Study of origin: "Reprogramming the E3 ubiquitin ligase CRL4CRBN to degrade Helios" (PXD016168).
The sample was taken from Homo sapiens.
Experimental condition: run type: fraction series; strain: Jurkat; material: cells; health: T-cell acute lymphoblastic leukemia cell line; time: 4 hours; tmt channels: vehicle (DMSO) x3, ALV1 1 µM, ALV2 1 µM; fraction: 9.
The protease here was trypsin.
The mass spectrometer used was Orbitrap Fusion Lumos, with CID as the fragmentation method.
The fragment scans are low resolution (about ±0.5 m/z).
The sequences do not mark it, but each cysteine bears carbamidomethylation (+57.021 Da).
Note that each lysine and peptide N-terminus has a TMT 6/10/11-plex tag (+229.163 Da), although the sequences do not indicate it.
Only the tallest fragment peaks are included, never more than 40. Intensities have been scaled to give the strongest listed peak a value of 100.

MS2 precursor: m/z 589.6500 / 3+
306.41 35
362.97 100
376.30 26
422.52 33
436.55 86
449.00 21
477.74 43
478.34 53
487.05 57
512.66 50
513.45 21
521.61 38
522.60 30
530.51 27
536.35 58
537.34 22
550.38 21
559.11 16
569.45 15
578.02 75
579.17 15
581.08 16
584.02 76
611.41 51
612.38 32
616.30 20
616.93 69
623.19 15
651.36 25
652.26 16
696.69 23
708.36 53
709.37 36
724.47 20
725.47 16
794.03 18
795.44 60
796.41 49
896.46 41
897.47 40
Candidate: LMHLFTSGDCK
Chance of being right: 0.99
Alternatives: none in contention
PTMs: only the fixed ones; Calculated monoisotopic mass: 1765.9261 Da; Bond coverage: 8 of 10; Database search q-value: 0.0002; Taxon: Homo sapiens; Stretches of unproven order: L1-H3
Identified fragments: 306.41 [b3++] | 362.97 [b4++] | 376.30 [y1] | 436.55 [b5++] | 449.00 [y6++] | 487.05 [b6++] | 530.51 [b7++] | 536.35 [y2] | 537.34 [y2 13C] | 559.11 [b8++] | 584.02 [parent-H2O+++] | 611.41 [b3] | 616.30 [b9++] | 651.36 [y3] | 696.69 [b10++] | 708.36 [y4] | 724.47 [b4] | 795.44 [y5] | 896.46 [y6]